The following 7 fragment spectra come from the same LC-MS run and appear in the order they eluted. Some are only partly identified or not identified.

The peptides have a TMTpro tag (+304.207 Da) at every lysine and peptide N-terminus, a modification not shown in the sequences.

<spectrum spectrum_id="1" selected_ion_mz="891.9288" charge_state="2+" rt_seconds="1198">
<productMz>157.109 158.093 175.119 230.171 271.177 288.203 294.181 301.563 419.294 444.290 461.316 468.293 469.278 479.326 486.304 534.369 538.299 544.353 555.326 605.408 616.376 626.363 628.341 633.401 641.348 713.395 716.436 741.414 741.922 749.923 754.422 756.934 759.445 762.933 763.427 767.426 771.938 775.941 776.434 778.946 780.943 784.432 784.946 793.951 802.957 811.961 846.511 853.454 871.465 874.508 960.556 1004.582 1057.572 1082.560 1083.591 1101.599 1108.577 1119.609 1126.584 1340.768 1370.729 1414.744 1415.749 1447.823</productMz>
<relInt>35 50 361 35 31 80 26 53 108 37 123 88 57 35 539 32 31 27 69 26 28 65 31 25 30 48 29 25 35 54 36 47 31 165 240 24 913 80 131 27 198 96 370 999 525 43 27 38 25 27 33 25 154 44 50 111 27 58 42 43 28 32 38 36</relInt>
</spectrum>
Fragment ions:
m/z 157.109: y1-18
m/z 158.093: y1-17
m/z 175.119: y1
m/z 271.177: y2-17
m/z 288.203: y2
m/z 461.316: b1
m/z 468.293: y4-18
m/z 469.278: y4-17
m/z 486.304: y4
m/z 534.369: a2
m/z 544.353: b2-18
m/z 555.326: y5-98
m/z 605.408: a3
m/z 616.376: b3-17
m/z 626.363: y6-98
m/z 633.401: b3
m/z 713.395: y7-98
m/z 716.436: b4-98
m/z 784.432: y8-98
m/z 871.465: y9-98
m/z 874.508: b6-98
Match: RTAT(ph)SASAS(ph)PTLR (fairly confident, 90%)
Modifications: phosphorylation on T4 and phosphorylation on S9; Measured neutral mass: 1781.843 Da

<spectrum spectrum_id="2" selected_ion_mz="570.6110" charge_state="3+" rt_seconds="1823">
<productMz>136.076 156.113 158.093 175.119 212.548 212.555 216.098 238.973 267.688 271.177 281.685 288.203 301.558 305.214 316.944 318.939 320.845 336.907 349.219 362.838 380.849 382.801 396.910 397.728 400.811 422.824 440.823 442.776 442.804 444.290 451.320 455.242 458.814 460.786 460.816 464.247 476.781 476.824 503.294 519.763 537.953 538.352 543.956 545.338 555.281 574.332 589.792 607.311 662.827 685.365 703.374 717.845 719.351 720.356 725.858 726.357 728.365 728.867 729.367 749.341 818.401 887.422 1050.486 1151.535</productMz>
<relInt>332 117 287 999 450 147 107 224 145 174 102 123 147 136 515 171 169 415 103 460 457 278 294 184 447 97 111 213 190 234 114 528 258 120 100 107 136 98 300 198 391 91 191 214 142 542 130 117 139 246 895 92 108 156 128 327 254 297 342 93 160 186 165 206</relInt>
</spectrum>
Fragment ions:
m/z 136.076: immonium Y
m/z 158.093: y1-17
m/z 175.119: y1
m/z 216.098: int. SQ
m/z 271.177: y2-17
m/z 281.685: b2(2+)
m/z 288.203: y2
m/z 305.214: whole tag
m/z 397.728: b4-98(2+)
m/z 455.242: b5-98(2+)
m/z 503.294: y4
m/z 519.763: b6-98(2+)
m/z 537.953: prec-98(3+)
m/z 545.338: b2-17
m/z 555.281: b7-98(2+)
m/z 574.332: y5
m/z 662.827: b9-98(2+)
m/z 685.365: y6-18
m/z 703.374: y6
m/z 818.401: y7
m/z 887.422: y8-98
m/z 1050.486: y9-98
m/z 1151.535: y10-98
Match: RTYS(ph)DEASQLR (confident, 99%)
Modifications: phosphorylation on S4; Measured neutral mass: 1708.811 Da

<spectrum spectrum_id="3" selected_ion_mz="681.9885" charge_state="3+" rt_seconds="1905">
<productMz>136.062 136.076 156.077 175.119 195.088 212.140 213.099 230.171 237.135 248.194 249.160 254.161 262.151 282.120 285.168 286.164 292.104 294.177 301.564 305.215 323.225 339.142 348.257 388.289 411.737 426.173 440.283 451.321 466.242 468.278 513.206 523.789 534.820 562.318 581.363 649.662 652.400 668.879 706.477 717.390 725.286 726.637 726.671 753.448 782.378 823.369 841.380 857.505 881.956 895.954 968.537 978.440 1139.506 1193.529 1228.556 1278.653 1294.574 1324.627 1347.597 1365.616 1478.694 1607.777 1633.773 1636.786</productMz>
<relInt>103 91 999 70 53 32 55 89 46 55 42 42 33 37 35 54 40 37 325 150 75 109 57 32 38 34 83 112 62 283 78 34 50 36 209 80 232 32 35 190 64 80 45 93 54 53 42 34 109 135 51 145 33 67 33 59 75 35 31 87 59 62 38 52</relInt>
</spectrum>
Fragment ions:
m/z 136.076: immonium Y
m/z 156.077: y1
m/z 195.088: y2-18
m/z 213.099: y2
m/z 254.161: int. PR
m/z 282.120: y3-98
m/z 305.215: whole tag
m/z 339.142: y4-98
m/z 426.173: y5-98
m/z 440.283: a1
m/z 466.242: int. PRPD
m/z 468.278: b1
m/z 513.206: y6-98
m/z 581.363: b2
m/z 652.400: b3
m/z 717.390: b10(2+)
m/z 725.286: y8-98
m/z 753.448: b4
m/z 895.954: b15-98(2+)
m/z 968.537: b6
m/z 978.440: y10-98
m/z 1193.529: y12-98
m/z 1294.574: y13-98
m/z 1365.616: y14-98
m/z 1478.694: y15-98
Match: YLATSQPRPDSSGS(ph)GH (leaning, 75%); YLATSQPRPDSS(ph)GSGH (doubtful, 15%); YLATSQPRPDS(ph)SGSGH (doubtful, 5%)
Measured neutral mass: 2042.944 Da

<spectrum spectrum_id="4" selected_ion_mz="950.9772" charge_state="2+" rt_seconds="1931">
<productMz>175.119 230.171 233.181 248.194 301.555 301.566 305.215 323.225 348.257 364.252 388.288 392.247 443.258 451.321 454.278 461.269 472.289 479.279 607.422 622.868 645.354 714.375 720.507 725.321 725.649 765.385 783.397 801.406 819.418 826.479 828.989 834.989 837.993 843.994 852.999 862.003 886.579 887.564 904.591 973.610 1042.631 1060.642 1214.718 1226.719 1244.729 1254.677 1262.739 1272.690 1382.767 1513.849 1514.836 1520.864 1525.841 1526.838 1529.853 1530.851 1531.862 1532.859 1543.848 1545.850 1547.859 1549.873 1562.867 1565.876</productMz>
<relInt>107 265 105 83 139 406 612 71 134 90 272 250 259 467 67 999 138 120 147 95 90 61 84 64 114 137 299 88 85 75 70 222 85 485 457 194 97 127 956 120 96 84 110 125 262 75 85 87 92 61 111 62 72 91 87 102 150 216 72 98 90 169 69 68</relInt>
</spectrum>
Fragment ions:
m/z 305.215: whole tag
m/z 364.252: a1
m/z 392.247: b1
m/z 451.321: y1
m/z 454.278: int. PSLR
m/z 461.269: b2-98
m/z 607.422: y2
m/z 622.868: y9-98(2+)
m/z 645.354: b4-98
m/z 720.507: y3
m/z 725.321: b4-18
m/z 886.579: y5-18
m/z 887.564: y5-17
m/z 904.591: y5
m/z 973.610: y6-98
m/z 1060.642: y7-98
m/z 1244.729: y9-98
Match: SS(ph)PSSS(ph)PSLRK (fairly confident, 95%)
Modifications: phosphorylation on S2 and phosphorylation on S6; Measured neutral mass: 1899.940 Da

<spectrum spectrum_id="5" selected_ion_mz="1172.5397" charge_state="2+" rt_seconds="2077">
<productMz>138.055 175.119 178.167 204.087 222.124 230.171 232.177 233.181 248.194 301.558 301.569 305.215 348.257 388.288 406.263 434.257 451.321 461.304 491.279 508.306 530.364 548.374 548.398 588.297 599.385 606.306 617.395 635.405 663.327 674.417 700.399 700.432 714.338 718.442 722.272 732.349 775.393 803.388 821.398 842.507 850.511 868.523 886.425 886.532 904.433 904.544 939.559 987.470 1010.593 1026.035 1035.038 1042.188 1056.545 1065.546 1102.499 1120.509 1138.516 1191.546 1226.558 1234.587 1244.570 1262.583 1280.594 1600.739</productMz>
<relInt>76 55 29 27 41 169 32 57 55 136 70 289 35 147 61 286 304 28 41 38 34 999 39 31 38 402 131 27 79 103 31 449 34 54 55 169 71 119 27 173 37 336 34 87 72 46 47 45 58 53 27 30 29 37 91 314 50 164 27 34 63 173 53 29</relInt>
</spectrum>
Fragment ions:
m/z 305.215: whole tag
m/z 406.263: a1
m/z 434.257: b1
m/z 451.321: y1
m/z 491.279: b2
m/z 530.364: y2-18
m/z 548.374: y2
m/z 588.297: b3-18
m/z 606.306: b3
m/z 617.395: y3-98
m/z 663.327: b4
m/z 718.442: y4-98
m/z 732.349: b5-18
m/z 803.388: b6-18
m/z 821.398: b6
m/z 886.532: y6-98
m/z 904.433: b7-98
m/z 1120.509: b9-98
m/z 1191.546: b10-98
m/z 1262.583: b11-98
Match: EGDGSAT(ph)TDAAPATS(ph)PK (tentative, 45%); EGDGSATT(ph)DAAPATS(ph)PK (doubtful, 35%); EGDGSAT(ph)TDAAPAT(ph)SPK (doubtful, 10%); EGDGSATT(ph)DAAPAT(ph)SPK (doubtful, 5%)
Measured neutral mass: 2343.065 Da

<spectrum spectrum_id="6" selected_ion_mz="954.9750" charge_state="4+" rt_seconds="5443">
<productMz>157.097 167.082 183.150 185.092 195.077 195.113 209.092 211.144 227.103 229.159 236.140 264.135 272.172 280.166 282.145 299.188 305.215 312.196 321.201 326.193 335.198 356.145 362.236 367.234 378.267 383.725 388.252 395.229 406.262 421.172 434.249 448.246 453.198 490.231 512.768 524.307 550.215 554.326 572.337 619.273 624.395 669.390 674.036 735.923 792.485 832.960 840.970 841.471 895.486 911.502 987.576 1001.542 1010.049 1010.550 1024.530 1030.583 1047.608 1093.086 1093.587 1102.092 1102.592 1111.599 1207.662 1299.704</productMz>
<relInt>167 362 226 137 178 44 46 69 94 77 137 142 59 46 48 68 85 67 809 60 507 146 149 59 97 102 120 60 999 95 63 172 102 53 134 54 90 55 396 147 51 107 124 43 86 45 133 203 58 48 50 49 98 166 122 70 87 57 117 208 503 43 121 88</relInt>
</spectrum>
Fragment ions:
m/z 264.135: int. PSP-18
m/z 272.172: y2
m/z 282.145: int. PSP
m/z 305.215: whole tag
m/z 356.145: int. PEE
m/z 378.267: a1
m/z 395.229: int. PSPL
m/z 406.262: b1
m/z 453.198: int. PPEE
m/z 524.307: y10(2+)
m/z 572.337: b3-98
m/z 624.395: y5
m/z 669.390: b4-98
m/z 792.485: y7
m/z 840.970: y16(2+)
m/z 841.471: y16(2+) iso1
m/z 895.486: b6-98
m/z 1010.049: y20-98(2+)
m/z 1010.550: y20-98(2+) iso1
m/z 1024.530: b7-98
m/z 1030.583: y10-17
m/z 1047.608: y10
m/z 1102.092: y22-98(2+)
m/z 1102.592: y22-98(2+) iso1
Match: TPS(ph)PPEEPSPLPSPTAS(ph)PNHTLAPASPAPVRPR (leaning, 65%); TPS(ph)PPEEPSPLPS(ph)PTASPNHTLAPASPAPVRPR (doubtful, 10%); TPS(ph)PPEEPSPLPSPT(ph)ASPNHTLAPASPAPVRPR (doubtful, 10%)
Measured neutral mass: 3815.871 Da

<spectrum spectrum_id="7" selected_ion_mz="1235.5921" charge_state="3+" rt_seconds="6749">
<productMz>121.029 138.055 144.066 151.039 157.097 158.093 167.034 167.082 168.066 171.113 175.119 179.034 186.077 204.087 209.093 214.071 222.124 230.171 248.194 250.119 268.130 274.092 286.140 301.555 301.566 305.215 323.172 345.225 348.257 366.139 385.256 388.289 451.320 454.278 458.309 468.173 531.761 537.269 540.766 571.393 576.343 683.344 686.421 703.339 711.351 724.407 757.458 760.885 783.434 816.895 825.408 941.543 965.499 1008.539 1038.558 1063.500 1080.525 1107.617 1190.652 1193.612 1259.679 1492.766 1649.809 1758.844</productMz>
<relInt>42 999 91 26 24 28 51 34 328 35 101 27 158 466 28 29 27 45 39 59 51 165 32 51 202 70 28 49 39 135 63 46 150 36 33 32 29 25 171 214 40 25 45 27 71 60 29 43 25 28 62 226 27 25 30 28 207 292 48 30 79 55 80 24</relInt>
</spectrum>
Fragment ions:
m/z 158.093: y1-17
m/z 175.119: y1
m/z 268.130: int. GVE-18
m/z 286.140: int. GVE
m/z 305.215: whole tag
m/z 345.225: y3
m/z 458.309: y4
m/z 531.761: b7-18(2+)
m/z 540.766: b7(2+)
m/z 571.393: y5
m/z 576.343: b2
m/z 686.421: y6
m/z 711.351: b11(2+)
m/z 757.458: y7
m/z 760.885: b12(2+)
m/z 816.895: b13-17(2+)
m/z 825.408: b13(2+)
m/z 941.543: y9
m/z 965.499: b6
m/z 1063.500: b7-17
m/z 1080.525: b7
m/z 1107.617: y11-98
m/z 1193.612: b8
m/z 1649.809: b13
Match: RDTSSNDINGGVEPTPSTVST(ph)PS(ph)PSADLLGLR (doubtful, 35%); RDTSSNDINGGVEPT(ph)PSTVSTPS(ph)PSADLLGLR (doubtful, 25%); RDTSSNDINGGVEPTPS(ph)TVSTPS(ph)PSADLLGLR (doubtful, 10%); RDTSSNDINGGVEPTPST(ph)VSTPS(ph)PSADLLGLR (doubtful, 5%)
Measured neutral mass: 3703.754 Da

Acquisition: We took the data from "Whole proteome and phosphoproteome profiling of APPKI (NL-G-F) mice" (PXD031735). The sample under study is from Mus musculus. Sample conditions: material: brain. Digestion protease: trypsin. Setup: Q Exactive HF, HCD.